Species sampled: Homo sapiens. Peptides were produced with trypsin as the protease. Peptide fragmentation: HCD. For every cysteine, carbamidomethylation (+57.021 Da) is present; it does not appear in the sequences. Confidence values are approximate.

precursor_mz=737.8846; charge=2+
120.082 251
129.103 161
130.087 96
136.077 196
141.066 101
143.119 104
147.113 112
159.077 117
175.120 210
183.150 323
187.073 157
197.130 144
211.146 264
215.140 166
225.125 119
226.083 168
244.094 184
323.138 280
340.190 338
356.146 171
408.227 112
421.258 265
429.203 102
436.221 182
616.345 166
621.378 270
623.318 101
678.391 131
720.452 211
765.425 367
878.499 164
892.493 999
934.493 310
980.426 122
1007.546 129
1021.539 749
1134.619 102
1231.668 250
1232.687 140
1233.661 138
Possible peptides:
#1 ENPLEGDVSIFVR (99%)
Monoisotopic mass: 1473.7464 Da | Mass error: +5.6 ppm | Matched intensity: 63% | Backbone bonds with an ion: 8 of 12 | Source protein: Protocadherin Fat 3 (FAT3, Q8TDW7) | Protein positions: 2561-2573 | Organism: Homo sapiens | Neutral mass: 1473.755 Da | Order taken from the database: E1-N2, G6-D7, S9-I10, F11-V12
Explained peaks:
Imm-F: 120.082
internal EG-CO: 159.077
y1+: 175.120
internal PL-CO: 183.150
internal EG: 187.073
internal PL: 211.146
b2-H2O+: 226.083
b2+: 244.094
b3-H2O+: 323.138
internal PLE: 340.190
y3+: 421.258
b4-H2O+: 436.221
y11++: 616.345
y5+: 621.378
y6+: 720.452
y8+: 892.493
y9+: 1021.539
y10+: 1134.619
y11+: 1231.668